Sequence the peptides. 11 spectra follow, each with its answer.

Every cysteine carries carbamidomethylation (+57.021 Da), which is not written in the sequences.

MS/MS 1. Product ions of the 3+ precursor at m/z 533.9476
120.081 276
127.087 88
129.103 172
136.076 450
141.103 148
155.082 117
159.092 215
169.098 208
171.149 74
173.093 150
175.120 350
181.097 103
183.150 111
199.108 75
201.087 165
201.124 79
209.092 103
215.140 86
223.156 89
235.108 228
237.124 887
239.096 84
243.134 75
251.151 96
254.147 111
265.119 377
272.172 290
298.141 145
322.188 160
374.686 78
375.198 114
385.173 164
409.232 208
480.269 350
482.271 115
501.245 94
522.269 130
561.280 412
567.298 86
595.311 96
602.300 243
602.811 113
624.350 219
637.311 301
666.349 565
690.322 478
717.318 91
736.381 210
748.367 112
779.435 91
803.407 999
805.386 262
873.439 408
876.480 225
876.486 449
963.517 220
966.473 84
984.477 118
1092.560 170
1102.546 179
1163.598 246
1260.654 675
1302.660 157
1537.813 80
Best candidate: EPLPAESPLWAHPR
Confidence: near certain
PTMs: none; Mass error: +0.3 ppm; Matched intensity: 31%; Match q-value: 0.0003; Order not fixed by the main ion series: E1-L3
Explained peaks: y11 at 1260.654, y5 at 666.349, y7 at 876.486, y1 at 175.120, y4 at 480.269, y2 at 272.172, y10 at 1163.598, y8 at 963.517, W immonium at 159.092, y3 at 409.232, y9 at 1092.560, int PAES at 385.173, int PAE at 298.141, b2-H2O at 209.092, int PLPAES at 595.311, y6 at 779.435, a2 at 199.108

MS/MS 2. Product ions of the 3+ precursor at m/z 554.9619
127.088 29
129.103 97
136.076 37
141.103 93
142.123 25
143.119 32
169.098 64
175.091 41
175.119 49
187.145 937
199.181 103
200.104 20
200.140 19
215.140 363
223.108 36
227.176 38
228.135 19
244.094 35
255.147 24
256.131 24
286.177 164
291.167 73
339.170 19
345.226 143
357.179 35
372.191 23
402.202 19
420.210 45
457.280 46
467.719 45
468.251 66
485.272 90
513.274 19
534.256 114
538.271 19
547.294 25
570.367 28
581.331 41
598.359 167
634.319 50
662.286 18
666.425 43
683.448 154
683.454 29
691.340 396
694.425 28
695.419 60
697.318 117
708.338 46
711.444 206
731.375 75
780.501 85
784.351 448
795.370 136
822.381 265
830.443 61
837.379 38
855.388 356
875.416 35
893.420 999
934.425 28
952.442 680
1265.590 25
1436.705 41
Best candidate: LLKENLPASYNEGSK
Confidence: near certain
PTMs: none; Mass error: +0.9 ppm; Matched intensity: 40%; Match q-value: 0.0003; Order not fixed by the main ion series: K3-N5, G13-K15
Explained peaks: y9 at 952.442, y7 at 784.351, y8 at 855.388, b6 at 711.444, b5 at 598.359, a6 at 683.448, y6 at 697.318, y5 at 534.256, a2 at 199.181, y1-H2O at 129.103, int LKEN at 485.272, y3 at 291.167, y9-H2O++ at 467.719, y4 at 420.210, b5-NH3 at 581.331, y13 at 1436.705, b2 at 227.176, y8-H2O at 837.379, Y immonium at 136.076, int ENL at 357.179, a5 at 570.367, y9-H2O at 934.425, int PAS at 256.131, int KEN at 372.191, int ENL-H2O at 339.170, y4-H2O at 402.202

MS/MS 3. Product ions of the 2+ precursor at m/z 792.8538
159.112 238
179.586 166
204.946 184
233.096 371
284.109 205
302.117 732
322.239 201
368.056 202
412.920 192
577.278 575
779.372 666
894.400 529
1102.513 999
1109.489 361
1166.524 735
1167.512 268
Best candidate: MTSVGSQDTTGPM[Oxidation]TR
Confidence: very likely
PTMs: oxidation on M13; Mass error: +0.7 ppm; Matched intensity: 64%; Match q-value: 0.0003; Order not fixed by the main ion series: M1-T2, S3-G5, S6-Q7, G11-R15
Explained peaks: y11-CH4SO at 1102.513, b3-H2O at 302.117, y7 at 779.372, y5 at 577.278, y8 at 894.400, b2 at 233.096, y10 at 1109.489

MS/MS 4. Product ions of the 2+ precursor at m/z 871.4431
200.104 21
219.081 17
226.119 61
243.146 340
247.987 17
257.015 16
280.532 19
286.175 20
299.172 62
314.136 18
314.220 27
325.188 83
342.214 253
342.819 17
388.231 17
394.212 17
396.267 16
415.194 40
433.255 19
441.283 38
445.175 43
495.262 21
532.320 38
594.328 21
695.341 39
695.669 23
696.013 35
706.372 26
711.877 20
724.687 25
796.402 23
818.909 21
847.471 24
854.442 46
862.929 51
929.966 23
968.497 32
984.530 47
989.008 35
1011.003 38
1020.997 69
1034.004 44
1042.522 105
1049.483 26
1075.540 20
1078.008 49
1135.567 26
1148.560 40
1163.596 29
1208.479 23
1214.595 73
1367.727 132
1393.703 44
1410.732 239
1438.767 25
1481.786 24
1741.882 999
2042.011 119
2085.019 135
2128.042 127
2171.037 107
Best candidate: KGNDIGSDVYVVNSFK
Confidence: very likely
PTMs: none; Mass error: +1.9 ppm; Matched intensity: 30%; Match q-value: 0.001; Order not fixed by the main ion series: K1-D4, G6-Y10, N13-K16
Explained peaks: prec at 1741.882, y11 at 1214.595, prec-NH3++ at 862.929, b11 at 1148.560, b4 at 415.194, b10 at 1049.483, y4 at 495.262, y5 at 594.328

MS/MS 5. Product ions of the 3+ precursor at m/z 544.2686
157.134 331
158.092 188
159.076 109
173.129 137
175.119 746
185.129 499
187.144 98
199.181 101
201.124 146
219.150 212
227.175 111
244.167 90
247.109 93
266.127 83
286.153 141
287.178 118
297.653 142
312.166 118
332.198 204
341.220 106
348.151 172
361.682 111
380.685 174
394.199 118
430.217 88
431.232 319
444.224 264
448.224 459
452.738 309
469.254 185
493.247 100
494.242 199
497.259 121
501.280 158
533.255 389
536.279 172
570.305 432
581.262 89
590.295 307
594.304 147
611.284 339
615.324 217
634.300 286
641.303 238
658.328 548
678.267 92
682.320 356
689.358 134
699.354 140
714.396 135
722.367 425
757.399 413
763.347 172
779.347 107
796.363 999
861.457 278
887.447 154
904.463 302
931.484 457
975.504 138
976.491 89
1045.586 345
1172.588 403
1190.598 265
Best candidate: GHATVQQINAYGSER
Confidence: near certain
PTMs: none; Mass error: -1.2 ppm; Matched intensity: 31%; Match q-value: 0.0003; Order not fixed by the main ion series: G1-A3, T4-Q6, G12-E14
Explained peaks: y7 at 796.363, y1 at 175.119, y4 at 448.224, b9-H2O at 931.484, b7 at 722.367, y6 at 682.320, y5 at 611.284, y1-NH3 at 158.092, b6 at 594.304, b6++ at 297.653, y2-H2O at 286.153, b7++ at 361.682, y7-NH3 at 779.347, b3 at 266.127

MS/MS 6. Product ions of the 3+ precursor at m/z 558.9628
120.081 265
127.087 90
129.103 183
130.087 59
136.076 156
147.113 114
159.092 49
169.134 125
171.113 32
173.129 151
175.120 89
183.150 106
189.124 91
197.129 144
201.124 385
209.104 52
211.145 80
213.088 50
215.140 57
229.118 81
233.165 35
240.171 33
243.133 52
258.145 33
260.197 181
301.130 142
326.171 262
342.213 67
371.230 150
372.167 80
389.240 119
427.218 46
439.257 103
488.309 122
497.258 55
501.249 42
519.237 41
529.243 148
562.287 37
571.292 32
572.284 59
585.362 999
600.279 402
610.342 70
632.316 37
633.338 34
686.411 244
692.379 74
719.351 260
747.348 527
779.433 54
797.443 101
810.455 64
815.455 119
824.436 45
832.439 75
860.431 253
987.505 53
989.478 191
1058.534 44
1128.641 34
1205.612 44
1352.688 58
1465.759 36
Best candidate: DLYHAFLETPVELK
Confidence: near certain
PTMs: none; Mass error: +0.1 ppm; Matched intensity: 80%; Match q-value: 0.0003; Order not fixed by the main ion series: D1-L2, Y3-H4
Explained peaks: y5 at 585.362, b6 at 747.348, b5 at 600.279, a2 at 201.124, F immonium at 120.081, int PVE at 326.171, a6 at 719.351, b7 at 860.431, y6 at 686.411, b8 at 989.478, y1-H2O at 129.103, y2 at 260.197, Y immonium at 136.076, y3-H2O at 371.230, b4 at 529.243, int PV at 197.129, int YH at 301.130, int PV-CO at 169.134, y4 at 488.309, y7 at 815.455, y3 at 389.240, y1 at 147.113, int PVEL at 439.257, y7-H2O at 797.443, b2 at 229.118, int YHA at 372.167, a7 at 832.439, y1-NH3 at 130.087, a5 at 572.284, int LE-CO at 215.140, int LE at 243.133, int HA at 209.104, int ETPV at 427.218, a4 at 501.249, int YHAF at 519.237, y10-H2O at 1128.641

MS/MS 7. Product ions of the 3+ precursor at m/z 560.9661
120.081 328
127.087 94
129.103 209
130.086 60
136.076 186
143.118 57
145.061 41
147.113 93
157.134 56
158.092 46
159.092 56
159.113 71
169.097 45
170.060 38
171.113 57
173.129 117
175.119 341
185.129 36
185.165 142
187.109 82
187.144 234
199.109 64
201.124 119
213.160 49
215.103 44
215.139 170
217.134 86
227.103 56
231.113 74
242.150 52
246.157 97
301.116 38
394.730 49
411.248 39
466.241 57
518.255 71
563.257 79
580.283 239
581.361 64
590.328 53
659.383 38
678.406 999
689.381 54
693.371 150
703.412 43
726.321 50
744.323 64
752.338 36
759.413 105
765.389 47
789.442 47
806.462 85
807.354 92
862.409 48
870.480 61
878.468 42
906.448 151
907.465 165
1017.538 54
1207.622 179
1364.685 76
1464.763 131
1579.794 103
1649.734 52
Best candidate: QFNGEVSLQPGLVHR
Confidence: very likely
PTMs: none; Mass error: +1.3 ppm; Matched intensity: 28%; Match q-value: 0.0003; Order not fixed by the main ion series: Q1-L8, P10-L12, V13-H14
Explained peaks: y6 at 678.406, y1 at 175.119, F immonium at 120.081, y7 at 806.462, y7-NH3 at 789.442, y1-NH3 at 158.092, y3 at 411.248, int NGE at 301.116

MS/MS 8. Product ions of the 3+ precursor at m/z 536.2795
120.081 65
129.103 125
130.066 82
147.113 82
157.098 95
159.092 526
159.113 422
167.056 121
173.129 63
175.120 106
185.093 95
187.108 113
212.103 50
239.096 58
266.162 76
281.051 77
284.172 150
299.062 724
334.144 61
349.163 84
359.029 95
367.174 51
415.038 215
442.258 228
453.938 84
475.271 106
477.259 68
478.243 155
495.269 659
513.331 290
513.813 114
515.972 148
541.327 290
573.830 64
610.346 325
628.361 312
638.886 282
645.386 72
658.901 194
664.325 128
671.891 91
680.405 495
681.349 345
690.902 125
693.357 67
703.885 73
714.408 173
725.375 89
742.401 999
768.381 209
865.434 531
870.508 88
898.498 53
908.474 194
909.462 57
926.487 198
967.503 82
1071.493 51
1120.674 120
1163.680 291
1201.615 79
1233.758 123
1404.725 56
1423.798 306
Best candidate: RVWVSNPSWPNHK
Confidence: near certain
PTMs: none; Mass error: +0.1 ppm; Matched intensity: 60%; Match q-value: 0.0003; Order not fixed by the main ion series: R1-W3, P10-N11
Explained peaks: b6 at 742.401, y4 at 495.269, y7 at 865.434, W immonium at 159.092, int VS-CO at 159.113, y5 at 681.349, b5-H2O at 610.346, b5 at 628.361, a4 at 513.331, b4 at 541.327, b3 at 442.258, y6 at 768.381, b8 at 926.487, b8-H2O at 908.474, a6 at 714.408, y4-NH3 at 478.243, y2 at 284.172, y5-NH3 at 664.325, y1-H2O at 129.103, int VS at 187.108, int PS-CO at 157.098, int PS at 185.093, b6-NH3 at 725.375, int PNH at 349.163, y1 at 147.113, y2-H2O at 266.162, y4-H2O at 477.259, b8-NH3 at 909.462, a8 at 898.498, int NP at 212.103

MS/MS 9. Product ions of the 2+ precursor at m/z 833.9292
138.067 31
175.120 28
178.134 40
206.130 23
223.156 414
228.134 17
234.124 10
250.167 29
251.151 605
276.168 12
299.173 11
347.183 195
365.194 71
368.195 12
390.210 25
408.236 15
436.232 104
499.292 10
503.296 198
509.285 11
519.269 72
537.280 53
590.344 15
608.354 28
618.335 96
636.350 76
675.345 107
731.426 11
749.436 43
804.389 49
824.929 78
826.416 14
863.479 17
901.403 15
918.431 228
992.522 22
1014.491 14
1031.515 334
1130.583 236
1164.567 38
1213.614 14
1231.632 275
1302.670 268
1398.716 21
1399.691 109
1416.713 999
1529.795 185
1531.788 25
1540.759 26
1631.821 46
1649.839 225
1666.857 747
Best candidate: HLNATVINEGDINTR
Confidence: near certain
PTMs: none; Mass error: +0.2 ppm; Matched intensity: 92%; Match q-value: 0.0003; Order not fixed by the main ion series: G10-D11
Explained peaks: y13 at 1416.713, prec at 1666.857, b2 at 251.151, a2 at 223.156, y9 at 1031.515, y11 at 1231.632, y12 at 1302.670, y10 at 1130.583, y8 at 918.431, y4 at 503.296, b3-H2O at 347.183, y14 at 1529.795, y13-NH3 at 1399.691, y6 at 675.345, b4 at 436.232, b6-H2O at 618.335, prec-H2O++ at 824.929, b6 at 636.350, b5-H2O at 519.269, b3 at 365.194, b5 at 537.280, y7 at 804.389, b7 at 749.436, b11 at 1164.567, a6 at 608.354, y1 at 175.120, y3 at 390.210, b9 at 992.522, b8 at 863.479, int LN at 228.134, y8-NH3 at 901.403, a4 at 408.236, y9-NH3 at 1014.491, y11-H2O at 1213.614, y2 at 276.168, a5 at 509.285, b7-H2O at 731.426, int LNA at 299.173

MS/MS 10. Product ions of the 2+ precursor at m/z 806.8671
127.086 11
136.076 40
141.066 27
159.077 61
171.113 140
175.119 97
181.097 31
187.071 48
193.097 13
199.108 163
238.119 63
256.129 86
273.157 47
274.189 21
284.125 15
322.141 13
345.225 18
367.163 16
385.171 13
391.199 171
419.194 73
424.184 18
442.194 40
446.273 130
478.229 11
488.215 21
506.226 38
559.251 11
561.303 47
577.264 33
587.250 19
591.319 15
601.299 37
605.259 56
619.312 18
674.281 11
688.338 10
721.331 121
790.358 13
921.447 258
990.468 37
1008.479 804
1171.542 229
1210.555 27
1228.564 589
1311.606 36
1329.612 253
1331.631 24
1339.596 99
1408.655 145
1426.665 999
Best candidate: GEPTGYSLSCDTAVR
Confidence: near certain
PTMs: only the fixed ones; Mass error: -0.1 ppm; Matched intensity: 89%; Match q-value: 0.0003; Order not fixed by the main ion series: G1-E2, L8-S9
Explained peaks: y13 at 1426.665, y9 at 1008.479, y11 at 1228.564, y8 at 921.447, y12 at 1329.612, y10 at 1171.542, int PT at 199.108, y13-H2O at 1408.655, int AV at 171.113, y4 at 446.273, y6 at 721.331, y1 at 175.119, a3 at 256.129, int PTGY at 419.194, a2 at 159.077, b6 at 605.259, b2 at 187.071, y5 at 561.303, Y immonium at 136.076, b5 at 442.194, int PTGYS at 506.226, y9-H2O at 990.468, y12-H2O at 1311.606, y10-H2O++ at 577.264, int PT-H2O at 181.097, y11-H2O at 1210.555, y2 at 274.189, b6-H2O at 587.250, y3 at 345.225, int PTGYSL at 619.312, b5-H2O at 424.184, b4-H2O at 367.163, b3 at 284.125, b4 at 385.171, y7-H2O at 790.358, int TGY at 322.141, b7-H2O at 674.281

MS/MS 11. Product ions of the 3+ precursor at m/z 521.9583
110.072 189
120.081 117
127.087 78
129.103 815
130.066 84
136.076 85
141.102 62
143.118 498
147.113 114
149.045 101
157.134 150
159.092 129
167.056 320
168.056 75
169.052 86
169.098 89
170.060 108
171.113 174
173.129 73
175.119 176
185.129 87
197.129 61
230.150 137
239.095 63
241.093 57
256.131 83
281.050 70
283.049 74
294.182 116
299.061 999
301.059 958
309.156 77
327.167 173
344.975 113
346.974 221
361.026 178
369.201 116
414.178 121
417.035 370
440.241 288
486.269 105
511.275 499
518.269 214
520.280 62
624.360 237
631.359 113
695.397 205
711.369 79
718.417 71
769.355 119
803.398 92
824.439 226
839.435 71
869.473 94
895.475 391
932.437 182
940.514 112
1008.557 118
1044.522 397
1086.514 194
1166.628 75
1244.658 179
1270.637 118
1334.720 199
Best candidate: TKPASAIAEAIAAGHR
Confidence: near certain
PTMs: none; Mass error: +0.1 ppm; Matched intensity: 28%; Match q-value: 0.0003; Order not fixed by the main ion series: T1-K2, P3-A4, S5-A6, G14-H15
Explained peaks: y5 at 511.275, y9 at 895.475, y4 at 440.241, y6 at 624.360, y8 at 824.439, y7 at 695.397, y14 at 1334.720, H immonium at 110.072, y1 at 175.119, int PASA at 327.167, b2 at 230.150, y10 at 1008.557, y3 at 369.201, b10 at 940.514, b9 at 869.473, int PAS at 256.131, y12 at 1166.628

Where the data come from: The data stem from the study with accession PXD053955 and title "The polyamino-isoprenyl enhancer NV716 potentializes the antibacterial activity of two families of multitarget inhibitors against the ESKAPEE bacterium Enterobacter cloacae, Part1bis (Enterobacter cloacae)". The sample derives from Enterobacter cloacae. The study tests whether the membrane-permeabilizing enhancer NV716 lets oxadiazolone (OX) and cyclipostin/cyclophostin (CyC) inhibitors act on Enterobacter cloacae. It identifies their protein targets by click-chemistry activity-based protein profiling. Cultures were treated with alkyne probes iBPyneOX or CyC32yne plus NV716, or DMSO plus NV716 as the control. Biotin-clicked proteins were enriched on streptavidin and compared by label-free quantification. The protein sample was treated with trypsin for digestion. The data come from Q Exactive Plus. Charge deconvolution was applied to those fragments whose charge was readable.